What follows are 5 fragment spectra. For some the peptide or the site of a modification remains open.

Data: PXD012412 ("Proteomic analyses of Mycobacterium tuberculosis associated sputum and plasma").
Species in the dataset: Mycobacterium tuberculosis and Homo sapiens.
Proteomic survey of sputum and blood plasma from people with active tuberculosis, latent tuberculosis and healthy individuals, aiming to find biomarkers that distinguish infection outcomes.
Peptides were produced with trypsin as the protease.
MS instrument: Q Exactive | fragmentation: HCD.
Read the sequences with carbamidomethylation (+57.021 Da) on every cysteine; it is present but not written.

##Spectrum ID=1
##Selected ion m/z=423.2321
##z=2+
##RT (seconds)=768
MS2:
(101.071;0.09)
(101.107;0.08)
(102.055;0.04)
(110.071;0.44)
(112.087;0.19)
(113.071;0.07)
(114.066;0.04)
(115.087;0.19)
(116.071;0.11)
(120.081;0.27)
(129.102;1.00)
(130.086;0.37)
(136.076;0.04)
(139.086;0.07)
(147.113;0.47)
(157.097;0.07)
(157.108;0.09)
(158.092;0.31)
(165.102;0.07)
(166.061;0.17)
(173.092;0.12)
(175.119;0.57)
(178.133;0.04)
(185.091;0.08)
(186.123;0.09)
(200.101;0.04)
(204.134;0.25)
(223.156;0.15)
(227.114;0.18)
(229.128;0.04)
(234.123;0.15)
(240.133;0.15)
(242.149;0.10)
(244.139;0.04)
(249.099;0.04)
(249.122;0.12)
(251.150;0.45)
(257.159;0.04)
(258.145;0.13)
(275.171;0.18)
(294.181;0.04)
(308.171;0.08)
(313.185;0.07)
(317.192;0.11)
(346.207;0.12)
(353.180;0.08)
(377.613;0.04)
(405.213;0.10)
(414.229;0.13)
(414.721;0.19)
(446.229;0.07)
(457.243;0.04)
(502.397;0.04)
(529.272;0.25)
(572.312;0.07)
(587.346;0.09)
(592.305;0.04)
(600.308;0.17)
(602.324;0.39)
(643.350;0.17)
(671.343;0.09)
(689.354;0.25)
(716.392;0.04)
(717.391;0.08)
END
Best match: SRGVEAAR - 99%
Error: -2.2 ppm | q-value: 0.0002 | Protein's organism: Homo sapiens | Residues the ladder does not order: S1-R2, G3-V4
Peaks accounted for: 102.055 -> immonium E, 112.087 -> immonium R-NH3, 157.108 -> y1-H2O, 158.092 -> y1-NH3, 175.119 -> y1, 227.114 -> b2-NH3, 229.128 -> y2-NH3, 244.139 -> b2, 317.192 -> y3, 414.229 -> precursor-H2O²⁺, 414.721 -> precursor-NH3²⁺, 446.229 -> y4, 529.272 -> b5, 572.312 -> a6, 600.308 -> b6, 602.324 -> y6, 643.350 -> a7, 671.343 -> b7
Another precursor seems to contribute: KELQAAGK (2+, m/z 422.75): 147.113 -> y1, 204.134 -> y2, 258.145 -> b2, 275.171 -> y3, 346.207 -> y4, 587.346 -> y6, 716.392 -> y7

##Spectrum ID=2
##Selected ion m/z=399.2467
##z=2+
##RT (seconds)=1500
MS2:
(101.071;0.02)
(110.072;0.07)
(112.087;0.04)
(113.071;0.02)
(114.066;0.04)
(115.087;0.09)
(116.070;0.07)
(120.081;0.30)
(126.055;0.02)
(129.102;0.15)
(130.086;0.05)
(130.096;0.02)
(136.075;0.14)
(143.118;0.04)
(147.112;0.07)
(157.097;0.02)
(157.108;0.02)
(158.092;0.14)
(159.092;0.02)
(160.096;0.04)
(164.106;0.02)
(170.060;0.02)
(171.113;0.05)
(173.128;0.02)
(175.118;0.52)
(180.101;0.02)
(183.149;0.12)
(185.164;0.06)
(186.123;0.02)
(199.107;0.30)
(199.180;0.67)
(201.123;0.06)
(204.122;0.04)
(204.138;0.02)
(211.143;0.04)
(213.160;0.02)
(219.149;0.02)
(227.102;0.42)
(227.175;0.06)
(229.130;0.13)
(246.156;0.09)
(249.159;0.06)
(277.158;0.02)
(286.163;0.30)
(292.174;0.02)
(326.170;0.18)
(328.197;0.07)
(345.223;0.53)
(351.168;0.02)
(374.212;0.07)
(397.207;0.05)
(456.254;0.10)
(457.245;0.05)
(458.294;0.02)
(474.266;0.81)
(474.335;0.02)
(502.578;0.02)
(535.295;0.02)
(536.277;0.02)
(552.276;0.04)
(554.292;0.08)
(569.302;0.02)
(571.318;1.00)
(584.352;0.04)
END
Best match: LIPEVAR - 98%
Error: -2.3 ppm | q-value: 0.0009 | Protein's organism: Homo sapiens | Residues the ladder does not order: none
Peaks accounted for: 112.087 -> immonium R-NH3, 143.118 -> internal VA-CO, 157.108 -> y1-H2O, 158.092 -> y1-NH3, 171.113 -> internal VA, 175.118 -> y1, 183.149 -> internal IP-CO, 199.107 -> internal PE-CO, 199.180 -> a2, 211.143 -> internal IP, 227.102 -> internal PE, 227.175 -> b2, 229.130 -> y2-NH3, 246.156 -> y2, 277.158 -> y5-H2O²⁺, 286.163 -> y5²⁺, 326.170 -> internal PEV, 328.197 -> y3-NH3, 345.223 -> y3, 397.207 -> internal PEVA, 456.254 -> y4-H2O, 474.266 -> y4, 554.292 -> y5-NH3, 571.318 -> y5

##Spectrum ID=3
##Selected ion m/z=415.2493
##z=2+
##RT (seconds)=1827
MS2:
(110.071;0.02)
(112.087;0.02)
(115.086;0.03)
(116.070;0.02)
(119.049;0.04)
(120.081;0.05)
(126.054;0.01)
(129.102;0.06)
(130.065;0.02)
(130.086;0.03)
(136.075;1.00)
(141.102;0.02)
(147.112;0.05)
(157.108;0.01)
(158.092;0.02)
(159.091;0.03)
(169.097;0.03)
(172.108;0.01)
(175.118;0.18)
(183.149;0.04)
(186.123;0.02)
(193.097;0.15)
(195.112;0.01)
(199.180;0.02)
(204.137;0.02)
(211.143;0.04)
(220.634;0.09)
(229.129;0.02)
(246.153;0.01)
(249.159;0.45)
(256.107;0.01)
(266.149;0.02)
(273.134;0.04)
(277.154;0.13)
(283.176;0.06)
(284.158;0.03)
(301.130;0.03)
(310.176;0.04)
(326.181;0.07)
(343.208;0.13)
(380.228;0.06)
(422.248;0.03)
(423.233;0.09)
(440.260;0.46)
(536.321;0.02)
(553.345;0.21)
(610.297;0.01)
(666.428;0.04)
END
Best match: TLHAIFK - 85%
Error: -2.1 ppm | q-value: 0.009 | Protein's organism: Homo sapiens | Residues the ladder does not order: T1-A4
Peaks accounted for: 110.071 -> immonium H, 120.081 -> immonium F, 129.102 -> y1-H2O, 130.086 -> y1-NH3, 147.112 -> y1, 277.154 -> y2-NH3, 423.233 -> b4, 536.321 -> b5

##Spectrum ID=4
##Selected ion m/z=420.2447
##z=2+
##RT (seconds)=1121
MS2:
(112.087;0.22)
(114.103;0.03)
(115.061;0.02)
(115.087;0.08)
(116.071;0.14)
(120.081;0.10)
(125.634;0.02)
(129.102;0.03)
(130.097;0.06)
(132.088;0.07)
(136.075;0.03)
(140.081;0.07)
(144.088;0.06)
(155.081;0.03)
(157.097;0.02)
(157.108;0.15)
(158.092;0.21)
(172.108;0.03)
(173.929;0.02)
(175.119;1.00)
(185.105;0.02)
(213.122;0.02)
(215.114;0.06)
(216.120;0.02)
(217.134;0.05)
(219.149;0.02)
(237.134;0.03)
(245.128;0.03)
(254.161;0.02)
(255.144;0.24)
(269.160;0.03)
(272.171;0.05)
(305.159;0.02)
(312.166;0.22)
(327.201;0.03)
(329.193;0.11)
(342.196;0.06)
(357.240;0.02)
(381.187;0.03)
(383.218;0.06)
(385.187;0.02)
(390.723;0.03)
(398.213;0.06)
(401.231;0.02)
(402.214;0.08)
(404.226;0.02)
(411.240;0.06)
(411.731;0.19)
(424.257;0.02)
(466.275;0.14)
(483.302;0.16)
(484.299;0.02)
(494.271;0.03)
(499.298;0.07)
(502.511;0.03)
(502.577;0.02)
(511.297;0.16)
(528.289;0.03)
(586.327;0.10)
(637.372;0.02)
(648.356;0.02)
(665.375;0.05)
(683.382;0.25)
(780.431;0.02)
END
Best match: RPSLPNR - 75% or PRSNLPR - 15%
Peaks accounted for, taking the likeliest candidate: 112.087 -> immonium R-NH3, 157.108 -> y1-H2O, 158.092 -> y1-NH3, 175.119 -> y1, 237.134 -> b2-NH3, 254.161 -> b2, 342.196 -> y6²⁺, 411.240 -> precursor-H2O²⁺, 411.731 -> precursor-NH3²⁺, 499.298 -> y4, 586.327 -> y5, 665.375 -> b6, 683.382 -> y6

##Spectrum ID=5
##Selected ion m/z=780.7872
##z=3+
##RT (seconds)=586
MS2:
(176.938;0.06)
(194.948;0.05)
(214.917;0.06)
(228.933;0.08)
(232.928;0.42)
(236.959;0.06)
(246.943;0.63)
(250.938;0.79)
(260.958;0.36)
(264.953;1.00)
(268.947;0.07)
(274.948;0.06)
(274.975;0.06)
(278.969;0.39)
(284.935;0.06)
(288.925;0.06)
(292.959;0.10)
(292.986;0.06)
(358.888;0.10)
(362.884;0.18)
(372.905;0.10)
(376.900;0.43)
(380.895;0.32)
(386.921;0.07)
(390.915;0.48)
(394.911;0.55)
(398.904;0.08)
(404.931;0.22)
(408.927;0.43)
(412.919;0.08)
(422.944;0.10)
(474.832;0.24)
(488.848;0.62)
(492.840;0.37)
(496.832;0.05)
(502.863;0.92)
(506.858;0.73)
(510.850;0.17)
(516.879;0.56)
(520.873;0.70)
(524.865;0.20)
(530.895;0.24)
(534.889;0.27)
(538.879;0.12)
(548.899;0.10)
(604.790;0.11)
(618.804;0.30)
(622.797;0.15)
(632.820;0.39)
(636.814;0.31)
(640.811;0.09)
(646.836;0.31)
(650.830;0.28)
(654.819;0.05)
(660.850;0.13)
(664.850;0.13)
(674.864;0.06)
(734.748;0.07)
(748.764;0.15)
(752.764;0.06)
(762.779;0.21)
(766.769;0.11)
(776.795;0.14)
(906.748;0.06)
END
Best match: none found